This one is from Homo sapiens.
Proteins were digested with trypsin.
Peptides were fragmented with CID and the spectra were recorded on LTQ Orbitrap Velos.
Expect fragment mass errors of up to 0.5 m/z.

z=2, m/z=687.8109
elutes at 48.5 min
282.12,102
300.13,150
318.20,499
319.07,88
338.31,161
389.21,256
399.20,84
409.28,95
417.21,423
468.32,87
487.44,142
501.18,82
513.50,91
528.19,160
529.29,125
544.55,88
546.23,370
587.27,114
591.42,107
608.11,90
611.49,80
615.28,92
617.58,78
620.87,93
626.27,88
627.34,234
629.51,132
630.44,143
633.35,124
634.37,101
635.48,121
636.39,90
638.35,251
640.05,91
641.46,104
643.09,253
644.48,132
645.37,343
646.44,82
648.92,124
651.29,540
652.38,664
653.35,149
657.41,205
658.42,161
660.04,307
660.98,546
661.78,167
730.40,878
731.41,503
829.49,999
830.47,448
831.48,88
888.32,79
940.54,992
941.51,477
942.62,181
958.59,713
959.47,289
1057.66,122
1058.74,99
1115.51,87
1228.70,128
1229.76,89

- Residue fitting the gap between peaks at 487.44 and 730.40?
  Gap of 242.96 observed, consistent with residue mass 243.03 for tyrosine (Y) with phosphorylation.

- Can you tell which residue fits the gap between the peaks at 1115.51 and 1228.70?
  Observed difference: 113.19. Matching residue: leucine or isoleucine (L/I). Residue mass: 113.08.

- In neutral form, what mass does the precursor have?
  Computed: 1373.607 Da. Method: (m/z − 1.00728) × 2.

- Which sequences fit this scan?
  DSDVEVY(+79.97)NIIK 0.99

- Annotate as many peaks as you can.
  b3-H2O = 300.13; b3 = 318.20; a4 = 389.21; b4-H2O = 399.20; b4 = 417.21; y4 = 487.44; b5-H2O = 528.19; b5 = 546.23; b6-H2O = 627.34; y10^2+ = 630.44; b6 = 645.37; b6 iso1 = 646.44; y5 = 730.40; y5 iso1 = 731.41; y6 = 829.49; y6 iso1 = 830.47; b7 = 888.32; y7 = 958.59; y7 iso1 = 959.47; y8 = 1057.66; y8 iso1 = 1058.74; b9 = 1115.51; b10 = 1228.70; b10 iso1 = 1229.76